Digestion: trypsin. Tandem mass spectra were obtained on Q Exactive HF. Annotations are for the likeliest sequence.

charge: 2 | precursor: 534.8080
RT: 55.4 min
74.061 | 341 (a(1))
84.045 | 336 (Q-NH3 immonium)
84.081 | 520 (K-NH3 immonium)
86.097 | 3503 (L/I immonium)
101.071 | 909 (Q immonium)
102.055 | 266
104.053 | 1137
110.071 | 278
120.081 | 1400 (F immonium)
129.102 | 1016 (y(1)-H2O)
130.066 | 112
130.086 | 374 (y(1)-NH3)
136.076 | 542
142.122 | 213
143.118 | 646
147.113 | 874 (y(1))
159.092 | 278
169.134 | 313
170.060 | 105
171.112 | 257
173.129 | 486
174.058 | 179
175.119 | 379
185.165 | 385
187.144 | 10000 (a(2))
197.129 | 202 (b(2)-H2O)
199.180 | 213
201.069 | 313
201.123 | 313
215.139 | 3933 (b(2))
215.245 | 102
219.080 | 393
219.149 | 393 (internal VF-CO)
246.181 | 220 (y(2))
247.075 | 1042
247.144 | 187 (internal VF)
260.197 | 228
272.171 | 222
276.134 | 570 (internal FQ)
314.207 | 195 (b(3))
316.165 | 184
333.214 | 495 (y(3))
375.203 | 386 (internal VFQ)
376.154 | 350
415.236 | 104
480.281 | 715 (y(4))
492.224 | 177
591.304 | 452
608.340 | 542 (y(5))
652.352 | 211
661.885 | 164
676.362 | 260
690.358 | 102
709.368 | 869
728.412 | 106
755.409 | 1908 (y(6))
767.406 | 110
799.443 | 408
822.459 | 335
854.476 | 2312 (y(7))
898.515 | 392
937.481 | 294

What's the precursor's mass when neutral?
In daltons, 1067.601, from (m/z − 1.00728) × 2.

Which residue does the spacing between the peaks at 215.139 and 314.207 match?
They sit 99.068 apart, and that matches valine (V) (residue mass 99.068).

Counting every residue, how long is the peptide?
Its length is 9 residues.

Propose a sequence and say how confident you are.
{"TLVFQFSVK": "confident, 99%"}

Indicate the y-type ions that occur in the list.
y1, y2, y3, y4, y5, y6 and y7.

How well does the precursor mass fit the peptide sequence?
We calculate m/z 534.8080, so the error is -0.1 ppm.